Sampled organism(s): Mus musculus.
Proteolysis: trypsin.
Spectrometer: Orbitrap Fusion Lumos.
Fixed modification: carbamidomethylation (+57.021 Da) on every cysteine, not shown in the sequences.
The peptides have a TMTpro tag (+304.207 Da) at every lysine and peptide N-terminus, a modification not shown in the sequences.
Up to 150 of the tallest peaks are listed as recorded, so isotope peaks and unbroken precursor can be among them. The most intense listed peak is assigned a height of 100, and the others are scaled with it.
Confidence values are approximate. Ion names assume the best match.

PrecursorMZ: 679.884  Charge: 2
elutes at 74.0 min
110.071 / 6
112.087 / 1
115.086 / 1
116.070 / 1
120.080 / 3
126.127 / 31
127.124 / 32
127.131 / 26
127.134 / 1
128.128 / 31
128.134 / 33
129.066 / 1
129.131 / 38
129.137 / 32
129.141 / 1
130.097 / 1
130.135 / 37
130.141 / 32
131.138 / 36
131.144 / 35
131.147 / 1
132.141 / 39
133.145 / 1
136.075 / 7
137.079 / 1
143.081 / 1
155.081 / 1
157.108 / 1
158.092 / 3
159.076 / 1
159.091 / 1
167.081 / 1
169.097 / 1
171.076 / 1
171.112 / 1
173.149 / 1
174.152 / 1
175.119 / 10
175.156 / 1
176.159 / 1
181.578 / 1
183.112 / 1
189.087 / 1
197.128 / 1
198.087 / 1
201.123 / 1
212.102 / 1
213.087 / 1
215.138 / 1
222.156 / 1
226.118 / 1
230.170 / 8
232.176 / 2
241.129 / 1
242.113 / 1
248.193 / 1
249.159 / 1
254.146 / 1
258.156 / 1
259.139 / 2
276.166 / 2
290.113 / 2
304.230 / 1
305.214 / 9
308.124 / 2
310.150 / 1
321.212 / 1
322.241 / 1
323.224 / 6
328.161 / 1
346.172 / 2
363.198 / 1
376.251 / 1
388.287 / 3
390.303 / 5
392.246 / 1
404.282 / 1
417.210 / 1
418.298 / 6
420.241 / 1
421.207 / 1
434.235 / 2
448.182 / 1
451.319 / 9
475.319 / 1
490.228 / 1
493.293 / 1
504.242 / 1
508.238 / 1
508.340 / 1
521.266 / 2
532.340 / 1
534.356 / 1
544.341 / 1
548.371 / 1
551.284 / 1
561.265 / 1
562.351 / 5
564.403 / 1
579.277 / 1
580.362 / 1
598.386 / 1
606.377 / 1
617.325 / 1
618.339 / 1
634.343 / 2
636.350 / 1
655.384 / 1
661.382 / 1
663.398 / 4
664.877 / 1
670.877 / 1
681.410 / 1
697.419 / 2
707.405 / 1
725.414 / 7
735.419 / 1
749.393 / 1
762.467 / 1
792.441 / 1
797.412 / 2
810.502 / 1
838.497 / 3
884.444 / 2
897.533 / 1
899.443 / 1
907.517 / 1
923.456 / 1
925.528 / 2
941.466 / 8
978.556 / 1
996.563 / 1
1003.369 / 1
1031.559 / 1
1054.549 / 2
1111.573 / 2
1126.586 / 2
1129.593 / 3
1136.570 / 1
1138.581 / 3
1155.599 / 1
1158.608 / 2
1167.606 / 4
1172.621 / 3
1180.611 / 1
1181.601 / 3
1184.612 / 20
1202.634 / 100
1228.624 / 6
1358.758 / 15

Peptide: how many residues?
Number of residues: 10.

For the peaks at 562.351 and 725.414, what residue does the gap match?
The gap comes to 163.063. The residue that fits is tyrosine (Y), residue mass 163.063.

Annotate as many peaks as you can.
imm. R-NH3 at 112.087, tag reporter at 126.127, tag reporter at 127.124, tag reporter at 127.131, tag reporter at 127.134, tag reporter at 128.128, tag reporter at 128.134, tag reporter at 129.131, tag reporter at 129.137, tag reporter at 129.141, tag reporter at 130.135, tag reporter at 130.141, tag reporter at 131.138, tag reporter at 131.144, tag reporter at 131.147, tag reporter at 132.141, tag reporter at 133.145, imm. Y at 136.075, imm. Y 13C at 137.079, y1-H2O at 157.108, y1-NH3 at 158.092, y1 at 175.119, y2-H2O at 258.156, y2-NH3 at 259.139, y2 at 276.166, int. GSY-H2O at 290.113, tag ion at 305.214, int. GSY at 308.124, y3-NH3 at 346.172, y3 at 363.198, a1 at 390.303, y4-NH3 at 417.210, b1 at 418.298, int. GSYL at 421.207, y4 at 434.235, b2 at 475.319, y5-NH3 at 504.242, y5 at 521.266, a3 at 534.356, b3-H2O at 544.341, b3 at 562.351, y6-NH3 at 617.325, precursor-H2O(2+) at 670.877, a4 at 697.419, b4-H2O at 707.405, b4 at 725.414, y7 at 797.412, a5 at 810.502, b5 at 838.497, y8 at 884.444, a6 at 897.533, b6-H2O at 907.517, y9-H2O at 923.456, b6 at 925.528, y9 at 941.466, b7-H2O at 978.556, b7 at 996.563, precursor at 1358.758

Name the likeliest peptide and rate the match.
{"IGSYLSASTR": 0.99}

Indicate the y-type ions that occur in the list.
y1, y2, y3, y4, y5, y7, y8 and y9.

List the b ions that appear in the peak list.
b1, b2, b3, b4, b5, b6 and b7.

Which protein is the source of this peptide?
N-terminal kinase-like protein (Scyl1, Q9EQC5), residues 455 to 464.